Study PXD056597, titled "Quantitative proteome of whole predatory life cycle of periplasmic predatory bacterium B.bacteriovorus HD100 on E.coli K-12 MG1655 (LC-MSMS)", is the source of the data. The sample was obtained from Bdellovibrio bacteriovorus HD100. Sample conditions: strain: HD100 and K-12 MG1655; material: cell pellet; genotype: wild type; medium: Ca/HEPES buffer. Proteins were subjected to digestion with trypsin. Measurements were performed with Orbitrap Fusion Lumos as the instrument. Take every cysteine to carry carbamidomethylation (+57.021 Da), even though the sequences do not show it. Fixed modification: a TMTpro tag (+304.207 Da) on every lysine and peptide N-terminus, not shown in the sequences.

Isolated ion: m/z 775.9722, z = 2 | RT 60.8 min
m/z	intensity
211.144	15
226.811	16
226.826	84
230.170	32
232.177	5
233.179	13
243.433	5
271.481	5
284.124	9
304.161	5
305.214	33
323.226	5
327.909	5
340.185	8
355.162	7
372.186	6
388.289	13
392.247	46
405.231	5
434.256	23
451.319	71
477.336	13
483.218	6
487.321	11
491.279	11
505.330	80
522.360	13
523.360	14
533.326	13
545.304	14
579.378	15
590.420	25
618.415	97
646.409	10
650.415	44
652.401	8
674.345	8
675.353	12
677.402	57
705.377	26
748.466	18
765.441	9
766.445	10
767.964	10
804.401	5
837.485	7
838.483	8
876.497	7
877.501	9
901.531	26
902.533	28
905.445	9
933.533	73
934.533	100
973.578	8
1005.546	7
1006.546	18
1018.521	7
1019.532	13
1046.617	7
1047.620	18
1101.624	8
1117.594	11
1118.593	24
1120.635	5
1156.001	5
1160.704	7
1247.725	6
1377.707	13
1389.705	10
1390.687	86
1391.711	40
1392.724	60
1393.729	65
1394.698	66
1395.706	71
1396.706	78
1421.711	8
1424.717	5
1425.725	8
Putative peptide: SLLPADAQK (confidence 99%)
Precursor error: -1.7 ppm
Intensity explained: 32%
Bonds covered: 7 of 8
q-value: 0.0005
Protein's organism: Bdellovibrio bacteriovorus
Observed mass: 1549.930 Da
Stretches of unproven order: P4-A5
Fragment annotation: 618.415 is b3 | 505.330 is b2 | 933.533 is y6 | 451.319 is y1 | 392.247 is b1 | 650.415 is y3 | 305.214 is intact tag | 902.533 is b6+i | 901.531 is b6 | 590.420 is a3 | 579.378 is y2 | 477.336 is a2 | 487.321 is b2-H2O | 765.441 is y4 | 284.124 is internal-PAD | 1046.617 is y7 | 355.162 is internal-PADA | 483.218 is internal-PADAQ
Likely also present: EVLTEELQER, charge 2, m/z 775.42; its peaks: 304.161 is y2 | 533.326 is b2 | 545.304 is y4 | 646.409 is b3 | 674.345 is y5 | 876.497 is b5 | 1005.546 is b6